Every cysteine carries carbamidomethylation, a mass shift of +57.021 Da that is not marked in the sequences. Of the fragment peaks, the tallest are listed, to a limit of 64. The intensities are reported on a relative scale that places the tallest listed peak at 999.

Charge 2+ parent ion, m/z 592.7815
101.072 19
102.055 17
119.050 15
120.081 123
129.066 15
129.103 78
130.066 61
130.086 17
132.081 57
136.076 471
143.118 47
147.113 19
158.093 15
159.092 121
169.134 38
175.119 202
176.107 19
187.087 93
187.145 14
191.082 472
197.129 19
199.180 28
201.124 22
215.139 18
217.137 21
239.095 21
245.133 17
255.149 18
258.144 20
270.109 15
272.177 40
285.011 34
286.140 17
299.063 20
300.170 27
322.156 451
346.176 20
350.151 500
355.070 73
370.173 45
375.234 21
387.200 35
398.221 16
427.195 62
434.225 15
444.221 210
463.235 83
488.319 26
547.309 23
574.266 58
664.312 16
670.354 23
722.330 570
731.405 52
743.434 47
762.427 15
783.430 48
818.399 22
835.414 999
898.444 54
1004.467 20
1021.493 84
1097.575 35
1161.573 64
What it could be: {"YWLMFGPDR": 0.99}
Chemical formula: C57H77N13O13S | Monoisotopic mass: 1183.5485 Da | Precursor mass error: -0.0 ppm | Matched intensity: 70% | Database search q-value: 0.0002 | Measured neutral mass: 1183.548 Da | Order not shown by the fragments: M4-F5, P7-D8
Peak assignments: 120.08: F immonium | 136.08: Y immonium | 158.09: y1-NH3 | 159.09: W immonium | 175.12: y1 | 217.14: internal LM-CO | 245.13: internal LM | 270.11: internal GPD | 272.18: internal WL-CO | 300.17: internal WL | 322.16: a2 | 350.15: b2 | 370.17: y3-NH3 | 387.20: y3 | 427.20: y4-NH3 | 444.22: y4 | 463.24: b3 | 574.27: y5-NH3 | 722.33: y6 | 835.41: y7 | 1004.47: y8-NH3 | 1021.49: y8

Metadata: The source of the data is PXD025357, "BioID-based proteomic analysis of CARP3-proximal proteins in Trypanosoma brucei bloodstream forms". Sample organism: Trypanosoma brucei. Sample conditions: material: cells; time: bloodstream form. enzyme=trypsin. Spectra were acquired on Q Exactive. These are deconvoluted peaks, so an ion of higher charge, the precursor included, can appear at its 1+ m/z.